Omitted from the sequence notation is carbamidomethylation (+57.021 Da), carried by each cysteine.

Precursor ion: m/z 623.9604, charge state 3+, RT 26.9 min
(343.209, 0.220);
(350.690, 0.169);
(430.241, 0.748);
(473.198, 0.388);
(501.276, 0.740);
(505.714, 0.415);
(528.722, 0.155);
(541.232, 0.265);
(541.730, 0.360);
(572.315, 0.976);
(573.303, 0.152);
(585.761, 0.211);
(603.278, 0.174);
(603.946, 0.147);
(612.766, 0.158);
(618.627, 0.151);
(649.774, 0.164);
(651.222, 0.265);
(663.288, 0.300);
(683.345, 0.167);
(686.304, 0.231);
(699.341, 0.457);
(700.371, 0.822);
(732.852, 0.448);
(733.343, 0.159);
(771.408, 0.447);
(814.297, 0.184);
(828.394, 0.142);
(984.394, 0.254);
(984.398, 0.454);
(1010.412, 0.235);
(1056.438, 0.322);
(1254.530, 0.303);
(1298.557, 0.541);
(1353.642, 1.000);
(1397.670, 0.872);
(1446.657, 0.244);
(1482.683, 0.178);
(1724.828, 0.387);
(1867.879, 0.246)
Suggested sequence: no confident match
Observed mass: 1868.859 Da

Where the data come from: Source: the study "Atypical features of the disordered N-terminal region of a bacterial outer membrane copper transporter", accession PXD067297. Sampled organism(s): Caulobacter vibrioides NA1000. Sample conditions: strain: NA1000; medium: PYE. Proteolytic enzyme: trypsin. Acquisition was done on timsTOF Pro.